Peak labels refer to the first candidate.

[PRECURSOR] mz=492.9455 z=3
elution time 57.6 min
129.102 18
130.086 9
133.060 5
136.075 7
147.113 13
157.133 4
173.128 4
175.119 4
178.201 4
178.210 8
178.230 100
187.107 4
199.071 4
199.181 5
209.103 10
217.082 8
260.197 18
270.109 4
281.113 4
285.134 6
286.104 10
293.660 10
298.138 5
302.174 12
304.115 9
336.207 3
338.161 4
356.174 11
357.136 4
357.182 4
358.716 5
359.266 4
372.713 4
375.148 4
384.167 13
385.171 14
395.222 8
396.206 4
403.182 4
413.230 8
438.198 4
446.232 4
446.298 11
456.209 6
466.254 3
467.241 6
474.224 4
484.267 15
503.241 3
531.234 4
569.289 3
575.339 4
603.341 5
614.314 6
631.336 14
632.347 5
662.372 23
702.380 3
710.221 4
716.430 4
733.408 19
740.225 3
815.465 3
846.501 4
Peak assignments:
y1 +K: 147.113
y2 +I: 260.197
y3 +V: 359.266
y4 +S: 446.298
y5 +E: 575.339
y6 +S: 662.372
y7 +A: 733.408
y8 +L: 846.501
b3 +KFH: 413.230
b4 +A: 484.267
b5 +F: 631.336
b6++ +L: 372.713
b7 +A: 815.465
y1-H2O: 129.102
y1-NH3: 130.086
b3-H2O: 395.222
b3-NH3: 396.206
b4-H2O: 466.254
b4-NH3: 467.241
b5-NH3: 614.314
a5: 603.341
internal SES-H2O: 286.104
internal SES: 304.115
internal FHA: 356.174
internal SESV: 403.182
internal FHAF: 503.241
Top hit: KFHAFLASESVIK
ID confidence: 0.99
Other contenders: none found
Chemical formula: C70H109N17O18; Calculated mass: 1475.8136 Da; Mass error: +0.7 ppm; Matched intensity: 44%; Cleavages seen: 10 of 12; Source protein: Large ribosomal subunit protein uL1x (RPL10AC, P59231); Location: 106-118; Neutral mass: 1475.815 Da

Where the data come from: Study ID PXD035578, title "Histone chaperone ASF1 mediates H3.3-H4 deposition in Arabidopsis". Sample organism: Arabidopsis thaliana. Recorded for this sample: strain: Col-0; method: IP-MS, 140 min gradient, Orbitrap. The protease used was trypsin. Fragmentation used: HCD.